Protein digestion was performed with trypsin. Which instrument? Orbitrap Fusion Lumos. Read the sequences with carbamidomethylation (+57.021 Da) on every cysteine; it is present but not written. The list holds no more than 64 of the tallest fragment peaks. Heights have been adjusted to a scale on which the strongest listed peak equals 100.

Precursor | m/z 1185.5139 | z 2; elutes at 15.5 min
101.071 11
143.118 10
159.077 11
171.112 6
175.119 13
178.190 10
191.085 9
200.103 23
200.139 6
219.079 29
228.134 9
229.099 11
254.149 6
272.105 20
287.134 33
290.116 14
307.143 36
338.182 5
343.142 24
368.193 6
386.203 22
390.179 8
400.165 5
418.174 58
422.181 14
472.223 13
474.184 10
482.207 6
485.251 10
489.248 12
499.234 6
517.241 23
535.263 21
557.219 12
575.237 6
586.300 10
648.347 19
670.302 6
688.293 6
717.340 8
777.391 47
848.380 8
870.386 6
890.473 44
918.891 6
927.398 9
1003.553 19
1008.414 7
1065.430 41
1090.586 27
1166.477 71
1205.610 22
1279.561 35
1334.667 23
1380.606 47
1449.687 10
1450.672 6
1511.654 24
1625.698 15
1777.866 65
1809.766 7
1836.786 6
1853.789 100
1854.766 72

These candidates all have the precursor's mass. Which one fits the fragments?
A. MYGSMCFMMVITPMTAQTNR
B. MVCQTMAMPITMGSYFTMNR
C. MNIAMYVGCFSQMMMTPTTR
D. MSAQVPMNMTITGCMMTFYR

Chosen: D (MSAQVPMNMTITGCMMTFYR). Matches among the b and y ions: 1 for A, 1 for B, 2 for C and 19 for D.

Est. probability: 0.99
Assignments:
1853.79,y15
1166.48,y9
418.17,b4
1380.61,y11
1065.43,y8
1279.56,y10
287.13,SAQ internal
219.08,b2
1511.65,y12
343.14,PMN internal
200.10,AQ internal
517.24,b5
386.20,SAQV internal
272.11,b3-H2O
1625.70,y13
290.12,b3
175.12,y1
489.25,a5
159.08,SA internal
101.07,Imm-Q
229.10,PM internal
485.25,y3
586.30,y4
474.18,PMNM internal
228.13,QV internal
191.09,a2
927.40,y15^2
390.18,a4
848.38,y6
717.34,y5
1008.41,y7
200.14,QV-CO internal
499.23,b5-H2O
918.89,y15-NH3^2
400.17,b4-H2O
338.18,y2